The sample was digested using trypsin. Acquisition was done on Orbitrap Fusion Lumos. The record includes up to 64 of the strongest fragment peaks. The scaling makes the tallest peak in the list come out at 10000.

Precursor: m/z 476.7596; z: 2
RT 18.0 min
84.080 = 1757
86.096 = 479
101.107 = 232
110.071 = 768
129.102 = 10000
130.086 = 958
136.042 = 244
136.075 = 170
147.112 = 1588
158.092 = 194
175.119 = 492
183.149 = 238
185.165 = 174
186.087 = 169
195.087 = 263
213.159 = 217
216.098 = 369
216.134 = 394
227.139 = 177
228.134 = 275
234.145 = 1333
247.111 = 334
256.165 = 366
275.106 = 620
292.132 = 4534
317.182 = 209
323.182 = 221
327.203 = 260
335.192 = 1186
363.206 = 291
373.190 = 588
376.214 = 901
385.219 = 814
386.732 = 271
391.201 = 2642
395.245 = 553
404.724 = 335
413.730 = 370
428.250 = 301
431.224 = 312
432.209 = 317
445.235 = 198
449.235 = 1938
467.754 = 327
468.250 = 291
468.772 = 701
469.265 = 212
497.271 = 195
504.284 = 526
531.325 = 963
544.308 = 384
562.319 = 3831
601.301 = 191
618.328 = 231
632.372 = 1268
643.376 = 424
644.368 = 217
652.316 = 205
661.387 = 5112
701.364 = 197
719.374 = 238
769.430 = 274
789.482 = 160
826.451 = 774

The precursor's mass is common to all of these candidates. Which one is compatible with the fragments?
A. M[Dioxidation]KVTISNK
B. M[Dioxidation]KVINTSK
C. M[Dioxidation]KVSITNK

B

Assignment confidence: 0.90
Interpreted peaks:
mz,ion
84.080,imm. K-NH3
86.096,imm. L/I
101.107,imm. K
129.102,y1-H2O
130.086,y1-NH3
136.042,a1
147.112,y1
185.165,internal VI-CO
213.159,internal VI
216.098,internal NT
216.134,y2-H2O
228.134,internal IN
234.145,y2
275.106,b2-NH3
292.132,b2
317.182,y3-H2O
327.203,internal VIN
335.192,y3
363.206,a3
373.190,b3-H2O
386.732,y7-NH3++
391.201,b3
395.245,y7++
428.250,internal VINT
431.224,y4-H2O
432.209,y4-NH3
449.235,y4
467.754,parent-H2O++
468.250,parent-NH3++
504.284,b4
544.308,y5-H2O
562.319,y5
601.301,b5-NH3
618.328,b5
643.376,y6-H2O
661.387,y6
701.364,b6-H2O
719.374,b6
789.482,y7